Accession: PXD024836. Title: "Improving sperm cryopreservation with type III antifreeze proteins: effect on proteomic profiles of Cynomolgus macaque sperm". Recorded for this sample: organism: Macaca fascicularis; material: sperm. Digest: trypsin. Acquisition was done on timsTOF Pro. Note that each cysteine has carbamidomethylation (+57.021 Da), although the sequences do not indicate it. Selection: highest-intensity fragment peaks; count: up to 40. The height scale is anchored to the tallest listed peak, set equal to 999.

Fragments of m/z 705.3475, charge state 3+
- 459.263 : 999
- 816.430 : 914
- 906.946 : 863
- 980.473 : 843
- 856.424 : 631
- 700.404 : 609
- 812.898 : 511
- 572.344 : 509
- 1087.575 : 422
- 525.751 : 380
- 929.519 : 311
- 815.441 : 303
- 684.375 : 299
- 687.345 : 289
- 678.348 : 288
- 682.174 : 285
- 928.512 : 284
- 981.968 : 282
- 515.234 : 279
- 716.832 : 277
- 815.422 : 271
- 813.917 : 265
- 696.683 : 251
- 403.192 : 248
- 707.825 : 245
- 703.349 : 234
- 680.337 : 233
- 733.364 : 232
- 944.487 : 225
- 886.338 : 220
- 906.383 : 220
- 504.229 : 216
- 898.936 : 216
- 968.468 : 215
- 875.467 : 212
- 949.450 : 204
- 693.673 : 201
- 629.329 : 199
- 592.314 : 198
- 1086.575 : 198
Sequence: GPFTSNVGHMSALDQIGQVR
Assignment confidence: secure
Molecular formula: C90H144N28O29S; Error: -7.9 ppm; Matched intensity: 48%; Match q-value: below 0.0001; Observed mass: 2113.021 Da; Residues the ladder does not order: G1-P2, N6-V7, G8-M10, S11-A12, G17-R20
Annotation:
459.263  y4
572.344  y5
700.404  y6
815.441  y7
928.512  y8
1086.575  y10
812.898  y15^2+
856.424  y16^2+
906.946  y17^2+
980.473  y18^2+
403.192  b4
703.349  b7
707.825  b14^2+
929.519  y8 isotope